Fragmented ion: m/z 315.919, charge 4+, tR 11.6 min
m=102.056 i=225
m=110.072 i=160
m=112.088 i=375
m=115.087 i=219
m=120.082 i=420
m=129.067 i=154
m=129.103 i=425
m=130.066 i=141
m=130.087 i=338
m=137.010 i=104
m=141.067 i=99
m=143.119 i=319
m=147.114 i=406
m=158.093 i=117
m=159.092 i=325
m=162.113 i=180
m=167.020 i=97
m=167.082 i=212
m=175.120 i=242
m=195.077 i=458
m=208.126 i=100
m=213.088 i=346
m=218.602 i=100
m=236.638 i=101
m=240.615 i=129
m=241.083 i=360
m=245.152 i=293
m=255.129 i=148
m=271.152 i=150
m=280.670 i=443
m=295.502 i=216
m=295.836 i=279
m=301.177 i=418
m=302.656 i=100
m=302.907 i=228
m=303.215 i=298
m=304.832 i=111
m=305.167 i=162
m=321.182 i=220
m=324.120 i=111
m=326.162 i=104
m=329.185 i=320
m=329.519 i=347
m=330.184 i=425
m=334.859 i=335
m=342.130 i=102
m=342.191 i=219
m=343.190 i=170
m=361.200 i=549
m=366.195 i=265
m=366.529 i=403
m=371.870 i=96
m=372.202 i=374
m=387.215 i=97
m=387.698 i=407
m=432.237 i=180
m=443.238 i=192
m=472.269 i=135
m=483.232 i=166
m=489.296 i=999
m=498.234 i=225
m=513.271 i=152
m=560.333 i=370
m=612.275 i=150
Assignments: a1 = 102.056, imm R-17 = 112.088, y1-18 = 129.103, y1-17 = 130.087, y1 = 147.114, imm W = 159.092, y3-17^2+ = 236.638, b2-18 = 241.083, y3^2+ = 245.152, y4^2+ = 280.670, y7^3+ = 301.177, y2 = 303.215, y8^3+ = 334.859, b3-18 = 342.130, int RNA = 342.191, int TRN = 372.202, int TRNA = 443.238, y3-17 = 472.269, y3 = 489.296, b4-18 = 498.234, y4 = 560.333, b5-18 = 612.275
Match: EETRNAAWRK
Assignment confidence: 99%
Close rivals: none
Calculated mass: 1259.6371 Da | Matched intensity: 44% | Cleavages seen: 6 of 9 | From protein: Protein NipSnap homolog 1 (NIPSNAP1, Q9BPW8) | Protein positions: 244-253 | Protein's organism: Homo sapiens

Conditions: In terms of species, the sample is from Homo sapiens. Sample conditions: method: Q Exactive, LC-MS/MS. The digesting enzyme was trypsin. Method used for fragmentation: HCD.